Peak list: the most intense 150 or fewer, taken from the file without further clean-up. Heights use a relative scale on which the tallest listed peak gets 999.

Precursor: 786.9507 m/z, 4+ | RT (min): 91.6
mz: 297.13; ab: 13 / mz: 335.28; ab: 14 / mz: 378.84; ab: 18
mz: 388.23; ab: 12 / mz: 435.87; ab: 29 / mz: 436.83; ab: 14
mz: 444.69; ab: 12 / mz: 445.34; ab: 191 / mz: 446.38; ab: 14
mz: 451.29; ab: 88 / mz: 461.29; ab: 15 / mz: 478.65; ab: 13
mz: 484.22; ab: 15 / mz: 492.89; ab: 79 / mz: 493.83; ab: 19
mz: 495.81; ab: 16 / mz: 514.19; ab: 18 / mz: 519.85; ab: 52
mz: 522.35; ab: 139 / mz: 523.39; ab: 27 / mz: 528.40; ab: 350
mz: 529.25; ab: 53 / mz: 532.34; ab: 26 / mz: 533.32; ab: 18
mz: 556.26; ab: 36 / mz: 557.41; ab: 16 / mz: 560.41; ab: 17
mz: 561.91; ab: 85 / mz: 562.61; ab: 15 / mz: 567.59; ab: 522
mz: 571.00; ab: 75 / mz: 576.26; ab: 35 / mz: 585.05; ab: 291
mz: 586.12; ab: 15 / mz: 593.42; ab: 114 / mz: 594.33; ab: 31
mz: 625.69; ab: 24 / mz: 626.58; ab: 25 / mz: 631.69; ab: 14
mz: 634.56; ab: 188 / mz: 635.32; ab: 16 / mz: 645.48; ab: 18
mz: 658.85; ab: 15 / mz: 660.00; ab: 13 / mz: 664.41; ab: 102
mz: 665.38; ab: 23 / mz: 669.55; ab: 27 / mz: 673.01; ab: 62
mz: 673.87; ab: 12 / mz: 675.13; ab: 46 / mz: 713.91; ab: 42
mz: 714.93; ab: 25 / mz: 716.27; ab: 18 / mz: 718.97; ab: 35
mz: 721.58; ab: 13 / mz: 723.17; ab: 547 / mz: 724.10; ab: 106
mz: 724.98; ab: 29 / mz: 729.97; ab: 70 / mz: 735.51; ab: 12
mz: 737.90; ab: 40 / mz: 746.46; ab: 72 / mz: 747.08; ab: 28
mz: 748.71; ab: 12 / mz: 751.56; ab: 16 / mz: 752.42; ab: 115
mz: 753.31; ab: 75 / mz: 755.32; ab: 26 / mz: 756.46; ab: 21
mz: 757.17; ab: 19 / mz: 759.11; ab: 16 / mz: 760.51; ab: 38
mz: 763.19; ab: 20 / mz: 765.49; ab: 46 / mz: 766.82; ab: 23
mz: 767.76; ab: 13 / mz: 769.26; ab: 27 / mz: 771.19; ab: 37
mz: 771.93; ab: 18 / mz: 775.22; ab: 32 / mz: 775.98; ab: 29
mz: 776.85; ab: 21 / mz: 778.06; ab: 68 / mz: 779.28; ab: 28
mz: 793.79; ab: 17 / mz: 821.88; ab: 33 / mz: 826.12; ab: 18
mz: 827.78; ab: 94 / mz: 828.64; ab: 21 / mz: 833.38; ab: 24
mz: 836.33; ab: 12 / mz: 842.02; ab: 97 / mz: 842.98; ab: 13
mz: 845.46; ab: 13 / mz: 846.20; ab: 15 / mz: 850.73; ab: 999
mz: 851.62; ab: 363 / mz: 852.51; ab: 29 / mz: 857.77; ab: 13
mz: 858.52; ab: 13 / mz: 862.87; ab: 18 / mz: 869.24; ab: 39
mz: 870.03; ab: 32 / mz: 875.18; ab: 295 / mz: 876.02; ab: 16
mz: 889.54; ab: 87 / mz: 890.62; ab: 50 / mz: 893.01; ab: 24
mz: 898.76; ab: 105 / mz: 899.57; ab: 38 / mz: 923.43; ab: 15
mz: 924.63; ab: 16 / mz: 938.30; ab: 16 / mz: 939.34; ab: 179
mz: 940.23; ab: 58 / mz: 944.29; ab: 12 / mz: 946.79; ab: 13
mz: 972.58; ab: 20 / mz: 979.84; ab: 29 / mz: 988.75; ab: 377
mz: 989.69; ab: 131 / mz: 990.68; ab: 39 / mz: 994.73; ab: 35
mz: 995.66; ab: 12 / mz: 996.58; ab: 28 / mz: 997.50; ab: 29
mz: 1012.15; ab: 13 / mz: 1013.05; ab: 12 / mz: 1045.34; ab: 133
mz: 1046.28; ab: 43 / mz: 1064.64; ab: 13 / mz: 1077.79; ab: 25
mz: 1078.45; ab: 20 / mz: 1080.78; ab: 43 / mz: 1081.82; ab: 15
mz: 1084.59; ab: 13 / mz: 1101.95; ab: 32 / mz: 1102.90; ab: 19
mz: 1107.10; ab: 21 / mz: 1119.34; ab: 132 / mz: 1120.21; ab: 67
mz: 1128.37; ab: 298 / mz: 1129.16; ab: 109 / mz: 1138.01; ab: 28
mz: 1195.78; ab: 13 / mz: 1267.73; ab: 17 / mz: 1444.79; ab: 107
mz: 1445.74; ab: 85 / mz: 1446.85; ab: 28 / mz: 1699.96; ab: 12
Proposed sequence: (tmtpro)-INHSNNAIVK(tmtpro)PPEMTPQAAAK(tmtpro) picked at isotope +1 [85%]
Backbone bonds with an ion: 13 of 20; Protein match: Splicing regulatory glutamine/lysine-rich protein 1 (SREK1, Q8WXA9); Position in protein: 137-157; Species: Homo sapiens; Observed mass: 3143.774 Da (M+1 peak); Residues the ladder does not order: I1-N2, S4-N6, P11-M14, P16-Q17
Peak identities: 451.29 = y1, 522.35 = y2, 593.42 = y3, 664.41 = y4, 889.54 = y6, 445.34 = y6 2+, 1444.79 = y11, 723.17 = y11 2+, 939.34 = y12 2+, 988.75 = y13 2+, 1045.34 = y14 2+, 1080.78 = y15 2+, 532.34 = b2, 669.55 = b3, 492.89 = b6 2+, 528.40 = b7 2+, 585.05 = b8 2+, 634.56 = b9 2+, 850.73 = b10 2+, 567.59 = b10 3+, 1077.79 = b14 2+, 1128.37 = b15 2+, 752.42 = b15 3+, 827.78 = b17 3+, 875.18 = b19 3+, 972.58 = y7-H2O, 1119.34 = b15-H2O 2+, 898.76 = b20 3+ or b11 2+, 523.39 = y2 isotope, 594.33 = y3 isotope, 665.38 = y4 isotope, 890.62 = y6 isotope, 1445.74 = y11 isotope

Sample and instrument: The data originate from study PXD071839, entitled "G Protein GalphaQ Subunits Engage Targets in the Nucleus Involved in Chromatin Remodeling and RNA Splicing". Species of origin: Homo sapiens. Peptides were generated by digestion with trypsin. Note that the data were acquired on Orbitrap Fusion with CID fragmentation. MS2 resolution: low (0.5 m/z tolerance).